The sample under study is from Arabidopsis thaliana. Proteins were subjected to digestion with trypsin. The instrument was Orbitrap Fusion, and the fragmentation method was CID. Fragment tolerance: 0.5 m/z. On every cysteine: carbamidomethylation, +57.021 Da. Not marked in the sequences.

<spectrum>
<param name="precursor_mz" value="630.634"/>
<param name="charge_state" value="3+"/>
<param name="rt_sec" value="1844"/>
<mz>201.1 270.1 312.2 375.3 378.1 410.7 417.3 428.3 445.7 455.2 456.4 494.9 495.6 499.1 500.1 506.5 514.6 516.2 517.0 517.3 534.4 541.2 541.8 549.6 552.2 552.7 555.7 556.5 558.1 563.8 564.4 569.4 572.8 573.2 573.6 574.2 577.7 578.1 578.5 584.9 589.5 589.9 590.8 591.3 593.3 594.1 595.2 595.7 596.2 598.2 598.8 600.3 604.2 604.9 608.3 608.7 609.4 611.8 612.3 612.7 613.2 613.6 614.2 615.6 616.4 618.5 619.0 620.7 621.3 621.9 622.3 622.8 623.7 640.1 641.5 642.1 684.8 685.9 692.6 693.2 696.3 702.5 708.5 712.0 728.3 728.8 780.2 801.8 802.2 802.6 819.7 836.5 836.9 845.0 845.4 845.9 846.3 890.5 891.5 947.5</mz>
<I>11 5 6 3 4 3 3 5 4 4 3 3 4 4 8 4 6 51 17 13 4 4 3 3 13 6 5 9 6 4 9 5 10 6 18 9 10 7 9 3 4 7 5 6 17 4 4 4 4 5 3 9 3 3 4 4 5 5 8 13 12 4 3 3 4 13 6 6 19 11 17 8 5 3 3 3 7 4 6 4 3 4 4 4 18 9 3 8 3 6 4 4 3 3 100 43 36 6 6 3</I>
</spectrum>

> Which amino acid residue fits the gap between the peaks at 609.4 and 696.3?
Measured gap 86.9 versus residue mass 87.0: a match to serine (S).

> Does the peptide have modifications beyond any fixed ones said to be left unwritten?
No modifications to list.

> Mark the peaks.
593.3 = y6; 728.3 = y15^2; 801.8 = y16^2; 845.4 = y17^2; 201.1 = b2; 609.4 = b6; 696.3 = b7; 556.5 = b11^2

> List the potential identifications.
SISFSSSGRDSSVSSNSAK
Confidence: high, 99%
Lower-ranked matches: none found

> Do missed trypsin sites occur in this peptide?
After R9; 1 in total.

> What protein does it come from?
Protein FREE1 (FREE1, Q9ASS2), residues 277 to 295; the same sequence is also encoded elsewhere (other genes: 2).

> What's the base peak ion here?
Ion y17^2 is the peak at m/z 845.4: the last 17 residues (SFSSSGRDSSVSSNSAK), charge 2+.